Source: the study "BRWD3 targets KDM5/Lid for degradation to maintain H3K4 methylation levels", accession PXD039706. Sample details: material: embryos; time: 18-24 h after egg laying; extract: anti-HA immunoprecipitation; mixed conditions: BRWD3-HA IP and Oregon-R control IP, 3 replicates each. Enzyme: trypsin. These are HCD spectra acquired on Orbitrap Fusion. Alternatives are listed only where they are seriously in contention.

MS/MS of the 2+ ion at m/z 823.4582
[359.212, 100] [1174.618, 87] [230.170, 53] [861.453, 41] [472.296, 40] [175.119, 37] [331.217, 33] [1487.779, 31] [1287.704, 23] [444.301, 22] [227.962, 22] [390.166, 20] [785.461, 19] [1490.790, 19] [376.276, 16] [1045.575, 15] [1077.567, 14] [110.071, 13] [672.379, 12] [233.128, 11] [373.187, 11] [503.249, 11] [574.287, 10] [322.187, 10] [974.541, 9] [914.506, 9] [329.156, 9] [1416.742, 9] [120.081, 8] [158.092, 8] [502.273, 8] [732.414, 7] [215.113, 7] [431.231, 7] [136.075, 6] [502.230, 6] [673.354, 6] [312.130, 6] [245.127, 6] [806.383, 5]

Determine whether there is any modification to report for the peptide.
Yes, modified as follows: a TMT 6/10/11-plex tag on the N-terminus.

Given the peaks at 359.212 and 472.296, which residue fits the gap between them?
Observed 113.084, residue mass 113.084, matched to leucine or isoleucine (L/I).

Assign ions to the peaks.
immonium Y 136.08 | y1-NH3 158.09 | y1 175.12 | y2-NH3 215.11 | intact tag 230.17 | y3-NH3 329.16 | a1 331.22 | b1 359.21 | int(PYE) 390.17 | a2 444.30 | b2 472.30 | y5 502.27 | int(LPYE) 503.25 | int(PYEIA) 574.29 | y7 672.38 | int(PYEIAV) 673.35 | b4 732.41 | y8 785.46 | b5 861.45 | y9 914.51 | b6 974.54 | b7 1045.58 | y10 1077.57 | y11 1174.62 | y12 1287.70

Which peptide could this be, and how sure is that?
{"[TMT6plex]-ELPYEIAVGVNGR": "very high"}

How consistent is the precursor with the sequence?
Taking 823.4592 as the calculated m/z, the error equals -1.2 ppm.

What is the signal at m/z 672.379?
Peak m/z 672.379 -> y7: the last 7 residues (AVGVNGR), charge 1+.